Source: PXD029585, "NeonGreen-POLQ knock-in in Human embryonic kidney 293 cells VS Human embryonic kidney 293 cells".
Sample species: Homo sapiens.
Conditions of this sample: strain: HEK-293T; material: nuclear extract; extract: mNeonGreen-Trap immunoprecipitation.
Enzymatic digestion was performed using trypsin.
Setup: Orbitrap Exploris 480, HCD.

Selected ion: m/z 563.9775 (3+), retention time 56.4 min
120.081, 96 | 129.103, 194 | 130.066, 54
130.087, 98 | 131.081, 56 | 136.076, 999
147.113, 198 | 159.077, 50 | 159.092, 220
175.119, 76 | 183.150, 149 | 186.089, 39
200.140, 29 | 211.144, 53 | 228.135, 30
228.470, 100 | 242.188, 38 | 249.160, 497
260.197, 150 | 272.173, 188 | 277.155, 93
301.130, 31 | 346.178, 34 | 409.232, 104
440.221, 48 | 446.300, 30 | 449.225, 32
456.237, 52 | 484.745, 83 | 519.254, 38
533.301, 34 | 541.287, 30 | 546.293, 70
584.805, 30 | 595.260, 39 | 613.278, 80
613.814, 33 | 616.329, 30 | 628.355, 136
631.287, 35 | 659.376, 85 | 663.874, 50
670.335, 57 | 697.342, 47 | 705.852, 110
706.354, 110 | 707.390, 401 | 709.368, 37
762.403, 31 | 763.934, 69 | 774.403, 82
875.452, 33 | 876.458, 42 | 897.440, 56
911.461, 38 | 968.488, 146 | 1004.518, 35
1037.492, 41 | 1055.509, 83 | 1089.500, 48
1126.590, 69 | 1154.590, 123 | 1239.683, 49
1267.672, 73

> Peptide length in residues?
The peptide has 15 residues.

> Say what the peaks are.
136.08 (Imm-Y), 249.16 (a2), 707.39 (y13 2+), 147.11 (y1), 129.10 (y1-H2O), 260.20 (y2), 628.36 (y11 2+), 130.09 (y1-NH3), 277.16 (b2), 763.93 (y14 2+), 131.08 (int SA-CO), 663.87 (y12 2+), 159.08 (int SA), 242.19 (y2-H2O), 346.18 (b3-H2O), 613.81 (b11-H2O 2+), 446.30 (y4)

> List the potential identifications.
YLSAPERDQLASVLK (firm, 99%)